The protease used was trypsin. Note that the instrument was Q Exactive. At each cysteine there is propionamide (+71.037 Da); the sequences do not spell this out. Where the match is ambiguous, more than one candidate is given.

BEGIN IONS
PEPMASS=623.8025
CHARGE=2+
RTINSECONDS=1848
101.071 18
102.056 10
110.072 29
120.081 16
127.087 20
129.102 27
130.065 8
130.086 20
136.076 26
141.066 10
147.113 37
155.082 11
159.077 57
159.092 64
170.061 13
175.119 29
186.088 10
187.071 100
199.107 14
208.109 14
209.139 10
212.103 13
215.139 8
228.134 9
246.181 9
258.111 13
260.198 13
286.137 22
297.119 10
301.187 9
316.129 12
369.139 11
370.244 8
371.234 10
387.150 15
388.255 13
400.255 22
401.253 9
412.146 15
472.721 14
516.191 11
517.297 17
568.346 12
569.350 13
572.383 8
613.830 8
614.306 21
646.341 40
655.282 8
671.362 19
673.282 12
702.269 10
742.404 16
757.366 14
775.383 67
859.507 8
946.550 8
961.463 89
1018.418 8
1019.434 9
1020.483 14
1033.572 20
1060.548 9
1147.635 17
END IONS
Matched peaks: 147.113 y1; 260.198 y2; 388.255 y3; 517.297 y4; 646.341 y5; 775.383 y6; 961.463 y7; 187.071 b2; 286.137 b3; 129.102 y1-H2O; 130.086 y1-NH3; 370.244 y3-H2O; 757.366 y6-H2O; 472.721 y7-NH3 2+; 159.077 a2; 316.129 internal-WE; 369.139 internal-EEQ-H2O; 387.150 internal-EEQ; 516.191 internal-EEEQ; 101.071 Imm-Q; 102.056 Imm-E; 159.092 Imm-W
Best match: DAVWEEEQIK (0.99)
Formula: C55H83N13O20
Precursor mass error: +2.2 ppm
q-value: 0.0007
Precursor neutral mass: 1245.590 Da
Cleavage: one end was not made by the enzyme
Order not shown by the fragments: D1-A2